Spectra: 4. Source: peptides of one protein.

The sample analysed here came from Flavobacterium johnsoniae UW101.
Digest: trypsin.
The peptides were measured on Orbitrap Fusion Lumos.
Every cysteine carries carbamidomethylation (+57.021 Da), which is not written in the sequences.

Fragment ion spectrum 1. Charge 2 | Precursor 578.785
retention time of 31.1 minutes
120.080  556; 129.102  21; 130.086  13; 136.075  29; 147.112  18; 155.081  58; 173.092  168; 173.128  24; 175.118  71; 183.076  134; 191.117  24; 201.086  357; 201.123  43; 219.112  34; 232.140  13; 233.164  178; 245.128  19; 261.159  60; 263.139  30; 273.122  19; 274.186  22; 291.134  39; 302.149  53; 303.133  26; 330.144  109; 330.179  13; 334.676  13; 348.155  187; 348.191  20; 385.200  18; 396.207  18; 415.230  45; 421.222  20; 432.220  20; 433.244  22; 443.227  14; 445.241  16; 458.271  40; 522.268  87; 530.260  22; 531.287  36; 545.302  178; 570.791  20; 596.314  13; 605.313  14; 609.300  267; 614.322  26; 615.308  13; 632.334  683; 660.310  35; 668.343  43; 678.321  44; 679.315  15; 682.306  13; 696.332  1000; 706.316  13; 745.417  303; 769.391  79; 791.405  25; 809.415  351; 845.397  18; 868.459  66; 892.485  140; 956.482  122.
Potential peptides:
* EAFLSSTM(ox)VR - firm, 99%
Fragment matches: 120.080 imm(F); 173.092 a2; 173.128 int. LS-CO; 175.118 y1; 183.076 b2-H2O; 191.117 int. AF-CO; 201.086 b2; 201.123 int. LS; 219.112 int. AF; 233.164 int. FL-CO; 261.159 int. FL; 274.186 y2; 330.144 b3-H2O; 330.179 int. FLS-H2O; 348.155 b3; 348.191 int. FLS; 396.207 y7-H2O²⁺; 421.222 y3; 443.227 b4-H2O; 458.271 y4-CH4SO; 522.268 y4; 530.260 b5-H2O; 545.302 y5-CH4SO; 609.300 y5; 632.334 y6-CH4SO; 678.321 y6-H2O; 696.332 y6; 745.417 y7-CH4SO; 791.405 y7-H2O; 809.415 y7; 892.485 y8-CH4SO; 956.482 y8

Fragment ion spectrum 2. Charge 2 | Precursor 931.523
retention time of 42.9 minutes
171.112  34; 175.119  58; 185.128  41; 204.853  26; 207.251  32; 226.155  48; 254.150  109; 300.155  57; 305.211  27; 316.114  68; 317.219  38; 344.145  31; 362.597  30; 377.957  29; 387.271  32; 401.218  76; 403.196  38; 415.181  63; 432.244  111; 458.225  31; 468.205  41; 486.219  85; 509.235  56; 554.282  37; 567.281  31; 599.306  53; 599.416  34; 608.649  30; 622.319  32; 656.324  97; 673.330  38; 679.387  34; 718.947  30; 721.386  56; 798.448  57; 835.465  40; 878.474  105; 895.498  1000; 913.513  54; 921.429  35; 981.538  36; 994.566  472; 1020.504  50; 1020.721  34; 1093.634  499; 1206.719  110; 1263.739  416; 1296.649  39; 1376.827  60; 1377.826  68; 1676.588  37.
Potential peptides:
* AVEDALGIVVPPNAEIVR - firm, 99%
Fragment matches: 171.112 b2; 175.119 y1; 185.128 int. AL; 300.155 b3; 316.114 int. EDA; 344.145 int. VED; 387.271 y3; 415.181 b4; 458.225 a5; 468.205 b5-H2O; 486.219 b5; 509.235 int. PPNAE; 599.306 b6; 622.319 int. PPNAEI; 656.324 b7; 798.448 y7; 878.474 y8-NH3; 895.498 y8; 994.566 y9; 1093.634 y10; 1206.719 y11; 1263.739 y12; 1376.827 y13; 1377.826 y13 13C

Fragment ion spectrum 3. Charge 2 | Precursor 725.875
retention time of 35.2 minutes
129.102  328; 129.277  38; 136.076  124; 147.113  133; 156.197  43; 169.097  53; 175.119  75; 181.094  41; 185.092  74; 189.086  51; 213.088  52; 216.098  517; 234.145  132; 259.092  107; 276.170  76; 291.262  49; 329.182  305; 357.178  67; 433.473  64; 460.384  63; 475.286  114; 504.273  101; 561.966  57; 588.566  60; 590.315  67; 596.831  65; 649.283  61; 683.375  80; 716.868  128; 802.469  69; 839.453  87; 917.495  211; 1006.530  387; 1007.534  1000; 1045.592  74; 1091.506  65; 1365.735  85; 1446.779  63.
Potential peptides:
* EEFKDIVDGALSK - firm, 99%
Fragment matches: 129.102 y1-H2O; 147.113 y1; 234.145 y2; 259.092 b2; 329.182 int. GALS; 357.178 int. DGAL; 475.286 y5; 590.315 y6; 596.831 y11²⁺; 649.283 b5; 716.868 p-H2O²⁺; 802.469 y8; 917.495 y9; 1045.592 y10

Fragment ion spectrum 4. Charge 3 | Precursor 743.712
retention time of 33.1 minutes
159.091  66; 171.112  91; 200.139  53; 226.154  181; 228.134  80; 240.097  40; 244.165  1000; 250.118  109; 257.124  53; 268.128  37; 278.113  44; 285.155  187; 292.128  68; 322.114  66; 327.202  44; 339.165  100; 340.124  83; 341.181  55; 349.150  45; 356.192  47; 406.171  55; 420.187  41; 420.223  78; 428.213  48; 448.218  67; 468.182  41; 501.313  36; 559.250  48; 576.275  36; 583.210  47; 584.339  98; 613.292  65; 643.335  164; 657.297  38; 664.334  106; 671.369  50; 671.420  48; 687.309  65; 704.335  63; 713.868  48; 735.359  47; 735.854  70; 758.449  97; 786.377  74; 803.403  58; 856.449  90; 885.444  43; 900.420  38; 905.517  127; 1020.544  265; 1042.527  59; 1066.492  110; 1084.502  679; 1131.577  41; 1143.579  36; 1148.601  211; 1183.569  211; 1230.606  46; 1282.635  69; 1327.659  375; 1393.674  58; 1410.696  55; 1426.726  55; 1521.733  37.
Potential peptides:
* VANYQQVVPSTWNASPKDPK - firm, 99%
Fragment matches: 159.091 imm(W); 171.112 b2; 200.139 int. QV-CO; 226.154 y2-H2O; 228.134 int. QV; 244.165 y2; 250.118 int. NY-CO; 257.124 int. QQ; 268.128 b3-NH3; 278.113 int. NY; 285.155 b3; 292.128 int. YQ; 327.202 int. QVV; 341.181 y3-H2O; 349.150 int. ANY; 356.192 int. QQV; 406.171 int. NYQ; 420.187 int. YQQ; 420.223 a4; 428.213 int. SPKD; 448.218 b4; 559.250 b5-NH3; 576.275 b5; 584.339 y5; 657.297 int. PSTWNA; 664.334 y12²⁺; 671.369 y6; 687.309 b6-NH3; 704.335 b6; 713.868 y13²⁺; 786.377 b7-NH3; 803.403 b7; 856.449 y8; 885.444 b8-NH3; 1042.527 y9; 1143.579 y10; 1230.606 y11; 1327.659 y12; 1426.726 y13
Likely co-fragmented peptide: SDHQDFSGIGAVVR [z=2] - 340.124 b3; 468.182 b4; 501.313 y5; 583.210 b5; 671.420 y7; 758.449 y8; 905.517 y9; 1020.544 y10; 1148.601 y11

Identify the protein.
Nickel-dependent hydrogenase, large subunit (Fjoh_3907, A5FD05).

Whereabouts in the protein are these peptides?
EAFLSSTMVR (30-39), AVEDALGIVVPPNAEIVR (75-92), EEFKDIVDGALSK (401-413), VANYQQVVPSTWNASPKDPK (499-518).

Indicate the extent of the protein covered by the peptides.
Residue count: 61 covered of 578 total (11%).